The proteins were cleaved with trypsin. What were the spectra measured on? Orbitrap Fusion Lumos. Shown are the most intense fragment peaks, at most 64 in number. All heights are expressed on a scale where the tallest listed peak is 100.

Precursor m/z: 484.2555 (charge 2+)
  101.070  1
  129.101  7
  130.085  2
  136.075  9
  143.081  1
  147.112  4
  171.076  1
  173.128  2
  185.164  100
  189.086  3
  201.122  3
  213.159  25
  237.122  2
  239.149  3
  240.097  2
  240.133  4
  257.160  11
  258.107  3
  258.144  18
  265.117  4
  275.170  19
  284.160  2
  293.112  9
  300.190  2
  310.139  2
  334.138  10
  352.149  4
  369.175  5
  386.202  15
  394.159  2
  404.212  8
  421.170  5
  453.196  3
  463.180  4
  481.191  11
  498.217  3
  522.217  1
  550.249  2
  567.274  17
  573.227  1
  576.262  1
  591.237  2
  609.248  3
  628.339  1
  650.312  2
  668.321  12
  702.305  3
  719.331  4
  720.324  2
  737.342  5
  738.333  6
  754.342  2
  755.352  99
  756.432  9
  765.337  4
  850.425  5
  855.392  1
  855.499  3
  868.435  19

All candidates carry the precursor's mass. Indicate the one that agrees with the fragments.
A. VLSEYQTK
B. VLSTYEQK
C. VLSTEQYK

Answer: B
Matched b and y ions by option: 6 for A, 9 for B and 7 for C.

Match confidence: high, 99%
Interpreted peaks:
- imm(Q), 101.070
- y1-H2O, 129.101
- y1-NH3, 130.085
- imm(Y), 136.075
- y1, 147.112
- int. ST-H2O, 171.076
- int. LS-CO, 173.128
- a2, 185.164
- int. ST, 189.086
- int. LS, 201.122
- b2, 213.159
- int. TY-CO, 237.122
- int. EQ-H2O, 240.097
- y2-H2O, 257.160
- int. EQ, 258.107
- y2-NH3, 258.144
- int. TY, 265.117
- y2, 275.170
- int. YE, 293.112
- b3, 300.190
- int. STY-H2O, 334.138
- int. STY, 352.149
- y6-H2O(2+), 369.175
- y3-H2O, 386.202
- int. TYE, 394.159
- y3, 404.212
- int. YEQ, 421.170
- int. STYE, 481.191
- int. TYEQ, 522.217
- y4-NH3, 550.249
- y4, 567.274
- y5-H2O, 650.312
- y5, 668.321
- y6-H2O, 737.342
- y6-NH3, 738.333
- y6, 755.352
- y7-H2O, 850.425
- y7, 868.435